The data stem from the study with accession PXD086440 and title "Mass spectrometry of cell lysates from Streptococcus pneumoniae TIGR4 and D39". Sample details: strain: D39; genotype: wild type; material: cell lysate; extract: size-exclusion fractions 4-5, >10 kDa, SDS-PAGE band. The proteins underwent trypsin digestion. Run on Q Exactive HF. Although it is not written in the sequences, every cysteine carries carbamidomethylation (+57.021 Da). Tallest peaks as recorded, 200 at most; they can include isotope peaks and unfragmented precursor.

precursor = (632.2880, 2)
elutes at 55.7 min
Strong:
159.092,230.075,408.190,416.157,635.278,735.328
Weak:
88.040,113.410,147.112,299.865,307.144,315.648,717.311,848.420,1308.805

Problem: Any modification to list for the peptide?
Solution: No, there is none to report.

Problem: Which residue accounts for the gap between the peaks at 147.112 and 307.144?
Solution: The two peaks differ by 160.032; this matches cysteine (C) with carbamidomethylation, residue mass 160.031.

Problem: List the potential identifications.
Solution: NDWLTPETCK
ID confidence: high, 99%

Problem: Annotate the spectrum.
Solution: 159.092 (immonium W) | 416.157 (b3) | 735.328 (y6) | 408.190 (y3) | 230.075 (b2) | 717.311 (y6-H2O) | 848.420 (y7) | 307.144 (y2) | 147.112 (y1) | 88.040 (immonium D)

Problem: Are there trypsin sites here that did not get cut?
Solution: None present.

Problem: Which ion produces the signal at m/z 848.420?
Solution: The ion y7 gives the peak at m/z 848.420; it corresponds to the last 7 residues (LTPETCK), charge 1+.

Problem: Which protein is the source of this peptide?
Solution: Endopeptidase O (pepO, A0A0H2ZQ35, Streptococcus pneumoniae), residues 358 to 367.

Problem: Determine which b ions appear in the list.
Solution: b2 and b3.